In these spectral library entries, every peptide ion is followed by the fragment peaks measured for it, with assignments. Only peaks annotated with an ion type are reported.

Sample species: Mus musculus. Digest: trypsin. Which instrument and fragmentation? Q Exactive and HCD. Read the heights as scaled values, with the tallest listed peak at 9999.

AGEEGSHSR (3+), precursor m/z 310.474
84.045,4970 = E-H2O immonium
101.071,4216 = a2
102.055,7285 = E immonium
110.071,2198 = H immonium
129.066,4318 = b2
175.119,1943 = y1
200.108,2944 = y3++
262.151,6370 = y2
263.130,1139 = y5-H2O++
272.135,3725 = y5++
327.651,7430 = y6-H2O++
336.656,1489 = y6++
392.172,5454 = y7-H2O++
399.210,3580 = y3
486.241,1722 = y4
526.237,1028 = y5-NH3
543.264,9999 = y5
654.295,1191 = y6-H2O
672.305,7022 = y6
ID confidence: secure, 99%